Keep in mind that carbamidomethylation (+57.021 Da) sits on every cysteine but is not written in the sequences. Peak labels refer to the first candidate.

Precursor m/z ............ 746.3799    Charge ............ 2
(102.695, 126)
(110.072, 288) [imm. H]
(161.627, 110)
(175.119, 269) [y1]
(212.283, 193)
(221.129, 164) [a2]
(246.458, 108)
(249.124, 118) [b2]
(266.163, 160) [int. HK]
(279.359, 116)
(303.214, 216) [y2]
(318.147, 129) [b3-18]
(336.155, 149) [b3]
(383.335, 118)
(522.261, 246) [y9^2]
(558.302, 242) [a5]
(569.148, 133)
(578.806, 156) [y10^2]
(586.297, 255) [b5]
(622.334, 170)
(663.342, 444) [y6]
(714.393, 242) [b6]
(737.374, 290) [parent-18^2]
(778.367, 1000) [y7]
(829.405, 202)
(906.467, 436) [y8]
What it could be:
1. TFSLHKN[Deamidated]GSSEKR (prob. 98%)
Modifications: deamidation on N7
Error: -1.7 ppm
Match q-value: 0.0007
Neutral mass: 1490.745 Da
Order not fixed by the main ion series: T1-F2, G8-E11

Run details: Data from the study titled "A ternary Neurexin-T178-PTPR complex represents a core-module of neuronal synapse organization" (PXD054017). Species in the dataset: Mus musculus and Rattus norvegicus. The sample was digested using trypsin.